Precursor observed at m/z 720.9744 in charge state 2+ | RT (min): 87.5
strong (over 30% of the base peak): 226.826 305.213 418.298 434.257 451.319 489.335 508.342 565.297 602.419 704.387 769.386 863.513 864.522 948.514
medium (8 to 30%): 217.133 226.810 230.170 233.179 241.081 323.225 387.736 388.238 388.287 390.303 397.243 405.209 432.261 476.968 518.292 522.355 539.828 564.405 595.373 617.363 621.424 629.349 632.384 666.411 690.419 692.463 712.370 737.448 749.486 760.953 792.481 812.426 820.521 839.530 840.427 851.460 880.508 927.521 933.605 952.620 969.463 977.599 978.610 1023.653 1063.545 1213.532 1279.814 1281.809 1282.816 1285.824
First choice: [TMTpro]-IALFALGK[TMTpro], high
PTMs: a TMTpro tag on the N-terminus and a TMTpro tag on K8 | Monoisotopic mass: 1439.9361 Da | Mass error: -1.3 ppm | Share of listed intensity explained: 29% | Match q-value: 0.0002 | Stretches of unproven order: none
What each peak is: 305.213 (tag ion); 390.303 (a1); 418.298 (b1); 451.319 (y1); 489.335 (b2); 508.342 (y2); 602.419 (b3); 621.424 (y3); 692.463 (y4); 749.486 (b4); 820.521 (b5); 839.530 (y5); 933.605 (b6); 952.620 (y6); 1023.653 (y7)

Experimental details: Taxon: Bdellovibrio bacteriovorus HD100. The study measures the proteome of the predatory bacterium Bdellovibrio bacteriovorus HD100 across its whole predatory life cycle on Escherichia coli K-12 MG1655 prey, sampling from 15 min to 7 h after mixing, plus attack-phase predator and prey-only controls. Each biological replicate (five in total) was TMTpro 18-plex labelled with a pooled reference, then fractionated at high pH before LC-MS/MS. The sample: strain: HD100 and K-12 MG1655; material: cell pellet; genotype: wild type; medium: Ca/HEPES buffer. Enzyme: trypsin. Run on Orbitrap Fusion Lumos.